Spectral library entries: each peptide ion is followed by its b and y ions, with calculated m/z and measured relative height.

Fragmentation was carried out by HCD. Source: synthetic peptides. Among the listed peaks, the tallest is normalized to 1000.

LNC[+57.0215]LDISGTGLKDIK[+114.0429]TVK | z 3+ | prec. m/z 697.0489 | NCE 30
147.113 <140> [y1]
228.134 <330> [b2]
246.181 <50> [y2]
347.229 <70> [y3]
388.165 <230> [b3]
589.367 <60> [y4]
608.867 <40> [y10^2]
637.377 <120> [y11^2]
680.893 <490> [y12^2]
702.451 <80> [y5]
737.435 <350> [y13^2]
794.949 <1000> [y14^2]
817.478 <80> [y6]
851.491 <560> [y15^2]
922.483 <50> [b16^2]
931.506 <610> [y16^2]
945.573 <70> [y7]
988.528 <200> [y17^2]
1115.678 <70> [y9]
1216.726 <30> [y10]
1360.779 <90> [y12]

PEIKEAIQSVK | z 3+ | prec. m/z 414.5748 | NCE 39
147.113 <770> [y1]
227.103 <1000> [b2]
246.181 <200> [y2]
299.166 <50> [b5^2]
333.213 <370> [y3]
334.684 <40> [b6^2]
340.187 <270> [b3]
451.769 <40> [y8^2]
461.272 <260> [y4]
468.282 <60> [b4]
574.356 <140> [y5]
597.324 <80> [b5]
645.393 <200> [y6]
668.361 <190> [b6]
774.436 <200> [y7]
781.445 <40> [b7]
902.531 <90> [y8]

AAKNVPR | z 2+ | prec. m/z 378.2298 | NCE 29
143.081 <90> [b2]
175.119 <170> [y1]
272.172 <200> [y2]
307.193 <370> [y5^2]
342.711 <170> [y6^2]
371.240 <200> [y3]
485.283 <1000> [y4]
613.378 <360> [y5]

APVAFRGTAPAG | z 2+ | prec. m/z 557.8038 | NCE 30
169.097 <510> [b2]
244.129 <1000> [y3]
268.166 <250> [b3]
339.203 <200> [b4]
400.724 <200> [b8^2]
436.243 <130> [b9^2]
484.769 <190> [b10^2]
522.285 <450> [y11^2]
629.337 <100> [y7]
776.405 <390> [y8]
800.441 <280> [b8]
847.442 <730> [y9]
871.478 <870> [b9]
946.510 <500> [y10]
1043.563 <110> [y11]

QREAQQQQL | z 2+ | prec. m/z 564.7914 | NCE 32
132.102 <130> [y1]
260.160 <130> [y2]
285.167 <110> [b2]
307.156 <210> [b5^2]
371.186 <430> [b6^2]
414.210 <100> [b3]
435.215 <270> [b7^2]
485.247 <350> [b4]
499.244 <190> [b8^2]
613.305 <1000> [b5]
741.364 <910> [b6]
869.422 <840> [b7]
997.481 <140> [b8]

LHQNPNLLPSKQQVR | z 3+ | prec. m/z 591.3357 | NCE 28
175.119 <51> [y1]
251.150 <329> [b2]
329.703 <13> [y5^2]
352.677 <165> [b6^2]
379.209 <63> [b3]
409.219 <190> [b7^2]
421.746 <380> [y7^2]
465.761 <38> [b8^2]
478.288 <63> [y8^2]
493.252 <51> [b4]
530.305 <38> [y4]
640.378 <152> [y11^2]
658.399 <25> [y5]
697.399 <165> [y12^2]
704.347 <165> [b6]
745.432 <51> [y6]
761.428 <430> [y13^2]
817.432 <266> [b7]
842.484 <1000> [y7]
930.516 <101> [b8]
955.568 <63> [y8]
1279.748 <25> [y11]

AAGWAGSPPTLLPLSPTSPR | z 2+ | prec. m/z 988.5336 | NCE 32
143.081 <20> [b2]
175.119 <20> [y1]
200.103 <20> [b3]
272.172 <50> [y2]
386.182 <150> [b4]
457.219 <100> [b5]
460.251 <10> [y4]
514.241 <40> [b6]
557.304 <200> [y5]
601.273 <100> [b7]
639.874 <20> [y12^2]
644.336 <100> [y6]
688.401 <910> [y13^2]
698.326 <20> [b8]
757.420 <30> [y7]
854.473 <940> [y8]
967.557 <200> [y9]
1009.510 <20> [b11]
1080.641 <60> [y10]
1122.594 <20> [b12]
1181.689 <50> [y11]
1278.742 <230> [y12]
1375.794 <1000> [y13]
1462.826 <100> [y14]
1519.848 <240> [y15]
1590.885 <120> [y16]

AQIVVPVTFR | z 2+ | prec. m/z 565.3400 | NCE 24
200.103 <1000> [b2]
310.182 <20> [y5^2]
313.187 <450> [b3]
359.716 <30> [y6^2]
412.255 <280> [b4]
465.792 <30> [y8^2]
511.324 <120> [b5]
529.821 <10> [y9^2]
619.356 <740> [y5]
718.425 <410> [y6]
817.493 <540> [y7]
930.577 <470> [y8]

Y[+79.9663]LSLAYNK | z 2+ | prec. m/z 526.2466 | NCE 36
147.113 <240> [y1]
261.156 <910> [y2]
348.190 <30> [y6^2]
357.121 <510> [b2]
424.219 <580> [y3]
444.153 <300> [b3]
495.256 <680> [y4]
608.340 <260> [y5]
695.372 <1000> [y6]
808.456 <80> [y7]

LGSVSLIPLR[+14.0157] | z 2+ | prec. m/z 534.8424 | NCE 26
171.113 <80> [b2]
189.135 <20> [y1]
258.145 <160> [b3]
356.739 <10> [y6^2]
357.213 <60> [b4]
399.271 <500> [y3]
406.274 <20> [y7^2]
444.245 <40> [b5]
449.790 <10> [y8^2]
512.355 <390> [y4]
557.329 <60> [b6]
625.440 <290> [y5]
670.413 <30> [b7]
712.472 <1000> [y6]
811.540 <110> [y7]
898.572 <70> [y8]
955.594 <130> [y9]

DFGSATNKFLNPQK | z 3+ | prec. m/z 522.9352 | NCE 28
147.113 <30> [y1]
263.103 <120> [b2]
320.124 <30> [b3]
372.224 <80> [y3]
486.267 <50> [y4]
494.782 <20> [y8^2]
545.306 <70> [y9^2]
580.825 <80> [y10^2]
599.351 <20> [y5]
624.341 <110> [y11^2]
652.852 <1000> [y12^2]
726.386 <10> [y13^2]
746.420 <40> [y6]